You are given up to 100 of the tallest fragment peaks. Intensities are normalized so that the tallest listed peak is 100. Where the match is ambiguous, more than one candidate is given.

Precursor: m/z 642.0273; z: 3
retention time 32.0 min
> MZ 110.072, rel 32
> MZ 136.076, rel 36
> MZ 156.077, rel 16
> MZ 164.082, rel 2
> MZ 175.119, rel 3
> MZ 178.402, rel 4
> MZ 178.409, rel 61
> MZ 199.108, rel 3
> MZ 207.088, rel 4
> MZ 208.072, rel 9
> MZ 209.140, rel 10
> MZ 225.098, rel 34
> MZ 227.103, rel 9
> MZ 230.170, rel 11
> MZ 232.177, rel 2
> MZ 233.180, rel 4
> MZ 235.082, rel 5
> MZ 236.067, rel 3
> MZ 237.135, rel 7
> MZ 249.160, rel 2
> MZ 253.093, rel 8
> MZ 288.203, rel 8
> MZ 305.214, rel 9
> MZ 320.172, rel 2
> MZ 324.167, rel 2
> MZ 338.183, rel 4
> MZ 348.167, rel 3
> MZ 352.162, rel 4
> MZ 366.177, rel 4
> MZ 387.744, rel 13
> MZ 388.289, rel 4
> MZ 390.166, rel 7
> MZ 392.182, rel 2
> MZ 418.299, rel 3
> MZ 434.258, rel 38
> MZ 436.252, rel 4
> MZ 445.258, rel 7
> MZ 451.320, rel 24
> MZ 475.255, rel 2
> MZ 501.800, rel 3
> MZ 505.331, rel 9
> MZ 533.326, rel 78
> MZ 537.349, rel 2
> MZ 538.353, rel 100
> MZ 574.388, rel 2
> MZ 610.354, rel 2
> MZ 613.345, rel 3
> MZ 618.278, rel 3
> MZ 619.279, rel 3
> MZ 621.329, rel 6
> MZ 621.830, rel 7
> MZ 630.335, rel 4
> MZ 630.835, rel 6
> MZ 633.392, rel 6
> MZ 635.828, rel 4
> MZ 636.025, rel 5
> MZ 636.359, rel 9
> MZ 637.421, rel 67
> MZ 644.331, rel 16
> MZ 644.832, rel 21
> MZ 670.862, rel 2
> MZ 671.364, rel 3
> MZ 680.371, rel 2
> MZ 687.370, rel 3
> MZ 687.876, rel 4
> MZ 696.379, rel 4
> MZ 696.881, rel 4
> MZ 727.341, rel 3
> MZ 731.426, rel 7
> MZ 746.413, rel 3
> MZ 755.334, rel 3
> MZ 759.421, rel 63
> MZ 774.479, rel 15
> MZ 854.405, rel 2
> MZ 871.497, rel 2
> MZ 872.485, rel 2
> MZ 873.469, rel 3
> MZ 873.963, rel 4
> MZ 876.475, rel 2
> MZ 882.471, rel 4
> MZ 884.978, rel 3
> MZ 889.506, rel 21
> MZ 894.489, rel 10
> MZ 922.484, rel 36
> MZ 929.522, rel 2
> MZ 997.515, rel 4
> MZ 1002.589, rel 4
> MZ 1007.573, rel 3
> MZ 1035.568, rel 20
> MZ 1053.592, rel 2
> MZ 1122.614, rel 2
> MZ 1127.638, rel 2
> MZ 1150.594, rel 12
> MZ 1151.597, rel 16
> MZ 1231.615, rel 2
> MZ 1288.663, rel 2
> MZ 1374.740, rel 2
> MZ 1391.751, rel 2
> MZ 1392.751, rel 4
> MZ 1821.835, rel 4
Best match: (+304.21)-EVPEYLN(+0.98)HVSK(+304.21) (high, 99%)
PTMs: a TMTpro tag on the N-terminus, deamidation on N7 and a TMTpro tag on K11 | Elemental formula: C75[13C]14H140N16[15N]4O26 | Precursor mass error: +0.1 ppm | Bonds covered: 9 of 10 | Protein match: Cullin-4A (CUL4A, Q13619) | Observed mass: 1923.060 Da | Order taken from the database: P3-E4
Assignments: imm H 110.07, imm Y 136.08, internal-PE-CO 199.11, internal-HV-CO 209.14, internal-N(+0.98)H-CO 225.10, internal-PE 227.10, internal-HV 237.14, internal-N(+0.98)H 253.09, tag ion 305.21, internal-HVS 324.17, internal-N(+0.98)HV 352.16, internal-LN(+0.98)H 366.18, y4++ 387.74, internal-PEY 390.17, internal-YLN(+0.98) 392.18, b1 434.26, y5-H2O++ 436.25, y5++ 445.26, y1 451.32, y6++ 501.80, a2 505.33, b2 533.33, y2 538.35, internal-PEYLN(+0.98) 618.28, precursor-H2O+++ 636.03, precursor-H2O+++ 13C 636.36, y3 637.42, b8++ 644.33, b8++ 13C 644.83, y9-H2O++ 687.37, y9-H2O++ 13C 687.88, y9++ 696.38, y9++ 13C 696.88, a4 731.43, internal-PEYLN(+0.98)H 755.33, b4 759.42, y4 774.48, y5-H2O 871.50, y5-NH3 872.49, y5 889.51, a5 894.49, b5 922.48, y6 1002.59, a6 1007.57, b6 1035.57, b7 1150.59, b7 13C 1151.60, y9 1391.75, y9 13C 1392.75

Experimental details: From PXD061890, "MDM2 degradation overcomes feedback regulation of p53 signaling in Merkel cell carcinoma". Species of origin: Homo sapiens. Peptides were produced with trypsin as the protease. Instrument and fragmentation method: Orbitrap Fusion Lumos, HCD.